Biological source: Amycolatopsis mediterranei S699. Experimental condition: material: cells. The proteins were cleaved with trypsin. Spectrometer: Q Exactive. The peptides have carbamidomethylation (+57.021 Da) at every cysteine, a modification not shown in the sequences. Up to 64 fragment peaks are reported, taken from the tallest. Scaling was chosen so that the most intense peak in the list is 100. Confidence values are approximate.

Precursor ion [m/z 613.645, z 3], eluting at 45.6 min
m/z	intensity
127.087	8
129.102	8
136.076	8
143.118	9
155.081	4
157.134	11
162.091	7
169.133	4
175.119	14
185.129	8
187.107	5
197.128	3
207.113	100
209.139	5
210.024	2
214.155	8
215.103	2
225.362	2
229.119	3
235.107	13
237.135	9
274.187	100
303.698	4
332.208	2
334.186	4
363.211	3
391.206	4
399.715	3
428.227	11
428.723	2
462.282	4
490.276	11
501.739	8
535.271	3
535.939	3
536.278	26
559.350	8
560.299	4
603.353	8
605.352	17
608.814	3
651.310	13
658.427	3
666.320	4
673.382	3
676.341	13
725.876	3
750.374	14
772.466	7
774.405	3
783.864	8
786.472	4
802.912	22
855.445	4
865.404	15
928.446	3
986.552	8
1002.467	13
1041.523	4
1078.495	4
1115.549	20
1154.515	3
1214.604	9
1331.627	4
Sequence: SFGPVHVLHDVDFDVR (secure)
Mods: none | Calculated mass: 1837.9111 Da | Cleavages seen: 12 of 15 | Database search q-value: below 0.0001 | Protein match: ABC transport system ATP-binding protein (RAM_13125, A0A9R0U826) | Protein positions: 14-29 | Residues whose order the peaks leave open: S1-F2, H6-V7, F13-D14
Peaks accounted for:
127.087	8	int GP-CO
129.102	8	?
136.076	8	?
143.118	9	?
155.081	4	int GP
157.134	11	?
162.091	7	?
169.133	4	int PV-CO
175.119	14	y1+
185.129	8	?
187.107	5	int DV-CO
197.128	3	int PV
207.113	100	a2+
209.139	5	int VH-CO
210.024	2	?
214.155	8	?
215.103	2	int DV
225.362	2	?
229.119	3	?
235.107	13	b2+
237.135	9	int VH
274.187	100	y2+
303.698	4	?
332.208	2	?
334.186	4	int PVH
363.211	3	?
391.206	4	int GPVH
399.715	3	?
428.227	11	?
428.723	2	?
462.282	4	?
490.276	11	?
501.739	8	y8++
535.271	3	?
535.939	3	?
536.278	26	y4+
559.350	8	?
560.299	4	?
603.353	8	?
605.352	17	?
608.814	3	?
651.310	13	y5+
658.427	3	?
666.320	4	?
673.382	3	?
676.341	13	y11++
725.876	3	y12++
750.374	14	y6+
772.466	7	?
774.405	3	y13++
783.864	8	?
786.472	4	?
802.912	22	y14++
855.445	4	?
865.404	15	y7+
928.446	3	?
986.552	8	?
1002.467	13	y8+
1041.523	4	?
1078.495	4	?
1115.549	20	y9+
1154.515	3	?
1214.604	9	?
1331.627	4	?